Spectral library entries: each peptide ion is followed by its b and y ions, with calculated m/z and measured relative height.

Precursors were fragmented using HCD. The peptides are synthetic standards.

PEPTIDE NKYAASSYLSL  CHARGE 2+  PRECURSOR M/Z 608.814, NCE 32
1. 132.102 300 <y(1)>
2. 219.134 999 <y(2)>
3. 243.145 120 <b(2)>
4. 332.218 60 <y(3)>
5. 406.208 90 <b(3)>
6. 443.209 40 <b(8)++>
7. 477.246 150 <b(4)>
8. 543.267 60 <b(10)++>
9. 548.283 120 <b(5)>
10. 635.315 70 <b(6)>
11. 722.347 370 <b(7)>
12. 885.410 629 <b(8)>
13. 998.494 250 <b(9)>
14. 1085.526 70 <b(10)>

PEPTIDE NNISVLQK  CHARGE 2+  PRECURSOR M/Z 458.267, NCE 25
1. 147.113 120 <y(1)>
2. 229.093 599 <b(2)>
3. 275.171 110 <y(2)>
4. 342.177 180 <b(3)>
5. 344.224 20 <y(6)++>
6. 388.255 200 <y(3)>
7. 401.245 20 <y(7)++>
8. 429.209 10 <b(4)>
9. 487.324 190 <y(4)>
10. 574.356 999 <y(5)>
11. 687.440 509 <y(6)>
12. 801.483 50 <y(7)>

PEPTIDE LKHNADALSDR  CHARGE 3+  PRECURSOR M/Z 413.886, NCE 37
1. 175.119 889 <y(1)>
2. 189.093 10 <y(3)++>
3. 242.186 40 <b(2)>
4. 245.635 10 <y(4)++>
5. 247.148 30 <b(4)++>
6. 282.666 30 <b(5)++>
7. 290.146 110 <y(2)>
8. 340.180 80 <b(6)++>
9. 375.698 20 <b(7)++>
10. 377.178 999 <y(3)>
11. 379.245 30 <b(3)>
12. 490.262 430 <y(4)>
13. 493.288 30 <b(4)>
14. 499.736 40 <y(9)++>
15. 561.299 360 <y(5)>
16. 564.325 90 <b(5)>
17. 676.326 120 <y(6)>
18. 679.352 30 <b(6)>
19. 747.363 60 <y(7)>
20. 750.389 40 <b(7)>
21. 861.406 100 <y(8)>

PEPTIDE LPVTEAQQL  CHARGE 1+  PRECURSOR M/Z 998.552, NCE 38
1. 132.102 70 <y(1)>
2. 211.144 999 <b(2)>
3. 260.160 120 <y(2)>
4. 310.213 300 <b(3)>
5. 411.260 320 <b(4)>
6. 459.256 40 <y(4)>
7. 540.303 230 <b(5)>
8. 611.340 180 <b(6)>
9. 739.398 40 <b(7)>
10. 867.457 40 <b(8)>

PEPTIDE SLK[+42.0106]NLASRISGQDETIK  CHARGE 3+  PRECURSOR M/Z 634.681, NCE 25
1. 147.113 20 <y(1)>
2. 201.123 110 <b(2)>
3. 361.245 10 <y(3)>
4. 371.229 130 <b(3)>
5. 456.767 100 <b(8)++>
6. 485.272 30 <b(4)>
7. 490.287 20 <y(4)>
8. 513.309 40 <b(9)++>
9. 556.825 40 <b(10)++>
10. 573.809 20 <y(10)++>
11. 598.356 40 <b(5)>
12. 605.314 10 <y(5)>
13. 617.325 130 <y(11)++>
14. 652.844 360 <y(12)++>
15. 669.393 10 <b(6)>
16. 709.386 180 <y(13)++>
17. 733.373 10 <y(6)>
18. 766.407 879 <y(14)++>
19. 790.394 70 <y(7)>
20. 821.923 10 <b(15)++>
21. 851.460 999 <y(15)++>
22. 877.426 110 <y(8)>
23. 908.002 10 <y(16)++>
24. 912.526 20 <b(8)>
25. 990.510 20 <y(9)>

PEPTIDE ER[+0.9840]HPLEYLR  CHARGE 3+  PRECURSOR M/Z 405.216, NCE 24
1. 144.605 10 <y(2)++>
2. 175.119 200 <y(1)>
3. 226.137 140 <y(3)++>
4. 288.203 420 <y(2)>
5. 317.669 10 <b(5)++>
6. 395.727 350 <y(6)++>
7. 424.194 80 <b(3)>
8. 451.266 999 <y(3)>
9. 464.256 220 <y(7)++>
10. 542.799 30 <y(8)++>
11. 580.309 569 <y(4)>
12. 693.393 90 <y(5)>
13. 790.446 350 <y(6)>

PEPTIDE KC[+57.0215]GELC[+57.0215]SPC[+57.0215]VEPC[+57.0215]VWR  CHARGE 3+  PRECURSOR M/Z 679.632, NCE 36
1. 175.119 110 <y(1)>
2. 289.133 20 <b(2)>
3. 359.179 120 <y(5)++>
4. 361.198 100 <y(2)>
5. 374.659 20 <b(6)++>
6. 460.267 60 <y(3)>
7. 475.197 90 <b(4)>
8. 588.281 120 <b(5)>
9. 601.776 40 <y(9)++>
10. 620.297 110 <y(4)>
11. 717.350 999 <y(5)>
12. 748.312 90 <b(6)>
13. 835.344 200 <b(7)>
14. 846.393 270 <y(6)>
15. 945.461 240 <y(7)>
16. 1092.427 50 <b(9)>
17. 1105.492 120 <y(8)>
18. 1202.545 100 <y(9)>

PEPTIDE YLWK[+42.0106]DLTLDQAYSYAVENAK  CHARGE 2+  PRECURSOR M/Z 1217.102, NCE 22
1. 218.150 50 <y(2)>
2. 332.193 190 <y(3)>
3. 461.235 539 <y(4)>
4. 463.234 40 <b(3)>
5. 560.304 220 <y(5)>
6. 631.341 310 <y(6)>
7. 633.340 240 <b(4)>
8. 748.366 250 <b(5)>
9. 794.404 210 <y(7)>
10. 861.451 390 <b(6)>
11. 881.436 490 <y(8)>
12. 962.498 360 <b(7)>
13. 985.989 240 <y(17)++>
14. 1044.500 450 <y(9)>
15. 1075.582 340 <b(8)>
16. 1079.029 919 <y(18)++>
17. 1115.537 400 <y(10)>
18. 1144.050 130 <b(19)++>
19. 1190.609 280 <b(9)>
20. 1243.595 320 <y(11)>
21. 1318.668 240 <b(10)>
22. 1358.622 999 <y(12)>
23. 1389.705 260 <b(11)>
24. 1471.706 539 <y(13)>
25. 1552.768 250 <b(12)>
26. 1572.754 529 <y(14)>
27. 1639.800 70 <b(13)>
28. 1685.838 70 <y(15)>
29. 1800.865 230 <y(16)>
30. 1970.971 50 <y(17)>

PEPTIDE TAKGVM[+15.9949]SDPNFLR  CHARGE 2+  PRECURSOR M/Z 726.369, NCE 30
1. 173.092 45 <b(2)>
2. 175.119 91 <y(1)>
3. 288.203 45 <y(2)>
4. 301.187 91 <b(3)>
5. 358.208 136 <b(4)>
6. 457.277 182 <b(5)>
7. 604.312 45 <b(6)>
8. 640.327 726 <y(11)++>
9. 646.367 999 <y(5)>
10. 675.845 114 <y(12)++>
11. 761.394 68 <y(6)>
12. 806.371 272 <b(8)>
13. 848.426 136 <y(7)>
14. 995.461 227 <y(8)>
15. 1094.530 68 <y(9)>
16. 1151.551 386 <y(10)>